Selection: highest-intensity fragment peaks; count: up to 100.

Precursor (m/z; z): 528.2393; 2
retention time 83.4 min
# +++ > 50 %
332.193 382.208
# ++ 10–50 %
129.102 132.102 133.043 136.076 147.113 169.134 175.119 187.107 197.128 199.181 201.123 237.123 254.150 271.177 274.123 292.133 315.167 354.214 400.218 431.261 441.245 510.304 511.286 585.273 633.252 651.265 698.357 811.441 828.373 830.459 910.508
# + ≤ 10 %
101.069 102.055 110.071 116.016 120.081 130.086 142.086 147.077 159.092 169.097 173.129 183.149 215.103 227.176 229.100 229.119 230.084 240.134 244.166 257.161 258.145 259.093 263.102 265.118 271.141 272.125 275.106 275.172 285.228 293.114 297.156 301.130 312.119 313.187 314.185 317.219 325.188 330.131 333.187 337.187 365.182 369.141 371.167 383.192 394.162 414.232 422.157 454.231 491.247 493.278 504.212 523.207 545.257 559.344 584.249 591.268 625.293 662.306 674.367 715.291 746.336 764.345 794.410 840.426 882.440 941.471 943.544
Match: TYEEAGLC[+57.0215]L (good, 90%)
Molecular formula: C45H70N10O17S
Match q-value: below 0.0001
Stretches of unproven order: T1-Y2, A5-G6
Ions assigned: 102.06 immonium E | 132.10 y1 | 133.04 immonium C(cam) | 136.08 immonium Y | 237.12 a2 | 265.12 b2 | 274.12 y2-18 | 292.13 y2 | 394.16 b3 | 523.21 b4 | 633.25 b6-18 | 651.27 b6 | 746.34 b7-18 | 764.35 b7
Probably mixed in: LIGVDLEGLK/2 at m/z 528.82, with 147.11 y1 | 227.18 b2 | 317.22 y3 | 559.34 y5 | 674.37 y6 | 830.46 y8 | 943.54 y9

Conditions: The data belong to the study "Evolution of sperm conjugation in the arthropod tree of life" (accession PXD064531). Recorded for this sample: organism: Cuerna striata; material: spermatostyles (pooled from several males); extract: SDS-PAGE gel slice, in-gel tryptic digest; fraction: gel slice 3. The proteins underwent trypsin digestion. The measurements were made on Orbitrap Fusion Lumos.